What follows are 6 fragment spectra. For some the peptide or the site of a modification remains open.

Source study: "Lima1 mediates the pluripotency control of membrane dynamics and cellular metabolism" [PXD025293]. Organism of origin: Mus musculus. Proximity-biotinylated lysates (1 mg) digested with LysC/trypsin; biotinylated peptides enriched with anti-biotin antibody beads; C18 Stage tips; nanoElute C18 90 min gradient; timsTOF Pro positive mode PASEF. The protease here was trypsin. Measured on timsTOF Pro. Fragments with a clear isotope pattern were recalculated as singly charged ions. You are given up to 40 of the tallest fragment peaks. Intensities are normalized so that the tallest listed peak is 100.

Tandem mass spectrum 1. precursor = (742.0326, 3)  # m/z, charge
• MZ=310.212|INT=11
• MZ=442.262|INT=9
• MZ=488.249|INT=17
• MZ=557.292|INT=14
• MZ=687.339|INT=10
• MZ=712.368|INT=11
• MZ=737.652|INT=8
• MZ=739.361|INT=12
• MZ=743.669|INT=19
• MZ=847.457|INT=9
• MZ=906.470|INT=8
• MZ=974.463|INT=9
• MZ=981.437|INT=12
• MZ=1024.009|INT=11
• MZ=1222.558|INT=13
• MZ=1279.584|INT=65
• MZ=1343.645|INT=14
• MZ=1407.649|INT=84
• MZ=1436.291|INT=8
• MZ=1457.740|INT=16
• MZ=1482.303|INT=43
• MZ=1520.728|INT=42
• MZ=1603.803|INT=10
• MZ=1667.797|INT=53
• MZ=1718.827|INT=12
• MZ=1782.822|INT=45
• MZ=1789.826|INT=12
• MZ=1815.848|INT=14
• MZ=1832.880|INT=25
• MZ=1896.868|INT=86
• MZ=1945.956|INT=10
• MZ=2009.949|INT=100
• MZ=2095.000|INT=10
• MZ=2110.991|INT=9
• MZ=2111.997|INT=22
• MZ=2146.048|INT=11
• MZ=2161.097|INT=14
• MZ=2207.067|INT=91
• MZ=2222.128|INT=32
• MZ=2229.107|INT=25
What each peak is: 310.212 [b3-H2O], 442.262 [b4], 557.292 [b5], 687.339 [b6-NH3], 1222.558 [y10], 1279.584 [y11], 1343.645 [y12-CH4SO], 1407.649 [y12], 1520.728 [y13], 1603.803 [y14-CH4SO], 1667.797 [y14], 1718.827 [y15-CH4SO], 1782.822 [y15], 1896.868 [y16], 1945.956 [y17-CH4SO], 2009.949 [y17], 2110.991 [y18], 2111.997 [y18 isotope]
Best hit: ITLNDFLQGM[Oxidation]NDIRPSAM[Oxidation]R
Confidence: 99%
Precursor error: -0.7 ppm
Explained intensity: 59%
Cleavages seen: 9 of 18
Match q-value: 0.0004
Taxon: Mus musculus

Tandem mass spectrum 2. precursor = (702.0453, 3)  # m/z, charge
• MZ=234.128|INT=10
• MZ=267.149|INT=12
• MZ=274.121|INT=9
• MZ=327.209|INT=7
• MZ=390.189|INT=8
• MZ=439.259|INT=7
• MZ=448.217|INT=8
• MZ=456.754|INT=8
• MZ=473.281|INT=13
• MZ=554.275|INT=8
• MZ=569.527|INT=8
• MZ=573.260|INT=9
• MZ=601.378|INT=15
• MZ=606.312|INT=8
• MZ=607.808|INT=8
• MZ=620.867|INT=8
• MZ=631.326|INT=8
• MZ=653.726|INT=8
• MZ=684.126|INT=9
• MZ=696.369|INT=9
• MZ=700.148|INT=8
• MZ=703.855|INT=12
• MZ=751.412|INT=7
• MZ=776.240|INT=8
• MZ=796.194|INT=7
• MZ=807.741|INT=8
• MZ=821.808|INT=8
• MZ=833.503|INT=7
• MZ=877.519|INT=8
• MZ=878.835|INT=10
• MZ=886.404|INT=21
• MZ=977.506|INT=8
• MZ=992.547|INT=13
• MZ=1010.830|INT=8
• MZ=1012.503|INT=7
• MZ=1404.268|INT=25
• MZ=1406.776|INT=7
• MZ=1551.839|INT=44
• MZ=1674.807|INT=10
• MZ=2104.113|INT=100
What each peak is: 439.259 [y7 2+], 473.281 [y4], 601.378 [y5], 696.369 [parent-NH3 3+], 877.519 [y7], 886.404 [b8], 992.547 [y8], 1551.839 [y13], 2104.113 [parent]
Best hit: GGYKFFADLLDYIKALNR
Confidence: 90%
Precursor error: -0.6 ppm
Explained intensity: 45%
Cleavages seen: 6 of 17
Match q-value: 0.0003
Taxon: Mus musculus

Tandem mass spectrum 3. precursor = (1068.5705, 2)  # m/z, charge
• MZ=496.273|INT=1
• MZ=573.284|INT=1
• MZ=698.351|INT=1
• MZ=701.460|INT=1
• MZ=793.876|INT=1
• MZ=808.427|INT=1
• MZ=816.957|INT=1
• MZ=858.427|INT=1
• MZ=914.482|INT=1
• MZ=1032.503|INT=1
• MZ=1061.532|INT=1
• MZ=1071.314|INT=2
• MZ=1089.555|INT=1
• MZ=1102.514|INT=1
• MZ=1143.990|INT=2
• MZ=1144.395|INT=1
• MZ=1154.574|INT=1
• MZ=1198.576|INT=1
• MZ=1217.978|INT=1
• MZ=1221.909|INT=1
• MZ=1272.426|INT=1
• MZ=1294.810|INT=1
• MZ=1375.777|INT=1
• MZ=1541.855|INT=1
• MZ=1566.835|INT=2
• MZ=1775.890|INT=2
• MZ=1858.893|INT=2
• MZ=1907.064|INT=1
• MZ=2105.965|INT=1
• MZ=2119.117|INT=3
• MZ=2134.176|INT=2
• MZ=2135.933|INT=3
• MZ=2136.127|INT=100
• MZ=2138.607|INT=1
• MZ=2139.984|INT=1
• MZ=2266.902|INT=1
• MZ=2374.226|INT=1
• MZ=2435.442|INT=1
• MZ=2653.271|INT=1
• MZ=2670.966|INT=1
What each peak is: 701.460 [y6], 1102.514 [b10], 1775.890 [b16], 1907.064 [y17], 2136.127 [parent]
Best hit: NDSSFLSTLHAVYLQVLTK
Confidence: 60%

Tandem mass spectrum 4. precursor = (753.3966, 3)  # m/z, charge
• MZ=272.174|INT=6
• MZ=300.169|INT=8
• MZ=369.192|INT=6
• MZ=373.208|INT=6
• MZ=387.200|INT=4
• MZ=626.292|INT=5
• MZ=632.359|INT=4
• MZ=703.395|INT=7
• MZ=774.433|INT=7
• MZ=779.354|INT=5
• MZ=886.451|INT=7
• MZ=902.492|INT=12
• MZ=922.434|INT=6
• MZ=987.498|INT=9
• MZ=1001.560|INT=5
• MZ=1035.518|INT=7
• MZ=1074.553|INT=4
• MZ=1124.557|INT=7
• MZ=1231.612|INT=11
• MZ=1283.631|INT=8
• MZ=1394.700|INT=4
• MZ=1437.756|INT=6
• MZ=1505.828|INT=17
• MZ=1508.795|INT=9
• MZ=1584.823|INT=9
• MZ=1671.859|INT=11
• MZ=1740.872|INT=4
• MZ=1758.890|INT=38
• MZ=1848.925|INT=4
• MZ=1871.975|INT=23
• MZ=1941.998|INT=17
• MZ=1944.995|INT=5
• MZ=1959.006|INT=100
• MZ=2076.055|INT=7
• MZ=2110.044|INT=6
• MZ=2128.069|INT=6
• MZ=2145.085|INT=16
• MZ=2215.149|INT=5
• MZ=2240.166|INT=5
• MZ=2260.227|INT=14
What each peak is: 272.174 [a2], 300.169 [b2], 369.192 [b3-H2O], 387.200 [b3], 886.451 [y7], 987.498 [y8], 1124.557 [y9], 1437.756 [y12], 1584.823 [y13], 1671.859 [y14], 1740.872 [y15-H2O], 1758.890 [y15], 1871.975 [y16], 1959.006 [y17], 2128.069 [y18-NH3], 2145.085 [y18]
Best hit: IWSLSSFSLLHTFINEHAR
Confidence: 99%
Precursor error: +1.6 ppm
Explained intensity: 59%
Cleavages seen: 10 of 18
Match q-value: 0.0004
Taxon: Mus musculus

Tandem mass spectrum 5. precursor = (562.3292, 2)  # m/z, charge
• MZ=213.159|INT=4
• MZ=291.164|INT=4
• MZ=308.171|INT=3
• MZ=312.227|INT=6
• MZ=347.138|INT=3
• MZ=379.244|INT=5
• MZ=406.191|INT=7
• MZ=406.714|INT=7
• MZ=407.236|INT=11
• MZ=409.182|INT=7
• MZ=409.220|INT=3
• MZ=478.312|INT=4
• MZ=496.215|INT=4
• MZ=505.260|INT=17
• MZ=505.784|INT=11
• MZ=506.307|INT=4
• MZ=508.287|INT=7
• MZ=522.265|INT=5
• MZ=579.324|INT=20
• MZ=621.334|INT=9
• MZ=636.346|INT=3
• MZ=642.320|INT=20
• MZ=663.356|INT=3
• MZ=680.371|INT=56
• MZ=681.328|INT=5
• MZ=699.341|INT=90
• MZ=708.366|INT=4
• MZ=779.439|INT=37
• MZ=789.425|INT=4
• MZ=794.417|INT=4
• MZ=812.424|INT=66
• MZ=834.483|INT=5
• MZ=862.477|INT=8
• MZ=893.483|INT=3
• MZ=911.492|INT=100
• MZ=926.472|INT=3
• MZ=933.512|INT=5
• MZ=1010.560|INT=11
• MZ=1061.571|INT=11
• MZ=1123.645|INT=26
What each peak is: 213.159 [b2], 308.171 [internal-LHG], 312.227 [b3], 406.714 [y8 2+], 407.236 [internal-VLHG], 505.260 [y5], 681.328 [y7-H2O], 699.341 [y7], 794.417 [y8-H2O], 812.424 [y8], 893.483 [y9-H2O], 911.492 [y9], 1123.645 [parent]
Best hit: VLVLHGGVSDK
Confidence: 70%
Competing matches: VLVLGHGVSDK 15%
The peaks leave doubt about the order of one residue pair.

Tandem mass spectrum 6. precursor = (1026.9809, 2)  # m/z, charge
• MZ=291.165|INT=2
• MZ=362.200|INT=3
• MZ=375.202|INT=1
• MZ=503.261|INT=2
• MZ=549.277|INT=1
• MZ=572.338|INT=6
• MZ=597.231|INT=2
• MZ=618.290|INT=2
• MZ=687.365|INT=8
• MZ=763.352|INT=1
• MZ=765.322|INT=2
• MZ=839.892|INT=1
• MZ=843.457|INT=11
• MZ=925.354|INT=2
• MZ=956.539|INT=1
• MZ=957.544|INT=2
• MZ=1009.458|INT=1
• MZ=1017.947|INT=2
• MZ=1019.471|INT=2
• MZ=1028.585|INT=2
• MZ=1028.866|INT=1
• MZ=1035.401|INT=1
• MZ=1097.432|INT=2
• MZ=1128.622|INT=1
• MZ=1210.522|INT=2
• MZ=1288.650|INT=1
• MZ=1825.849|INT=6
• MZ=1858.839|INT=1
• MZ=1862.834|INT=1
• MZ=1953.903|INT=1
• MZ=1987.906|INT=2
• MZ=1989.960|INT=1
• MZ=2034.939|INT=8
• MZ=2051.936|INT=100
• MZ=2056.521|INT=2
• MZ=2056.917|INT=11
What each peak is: 291.165 [y3], 362.200 [y4], 375.202 [b3], 503.261 [b4], 572.338 [y6], 618.290 [b5], 687.365 [y7], 765.322 [b6], 839.892 [y16 2+], 843.457 [y9], 925.354 [b7], 956.539 [y10], 1097.432 [b9], 1128.622 [y12], 1210.522 [b10], 1288.650 [y13], 1825.849 [y17], 1953.903 [y18]
Best hit: VQFQDM[Oxidation]C[Carbamidomethyl]ATIGVDPLASGK
Confidence: 90%
Precursor error: -8.9 ppm
Explained intensity: 28%
Cleavages seen: 13 of 18
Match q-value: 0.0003
Taxon: Mus musculus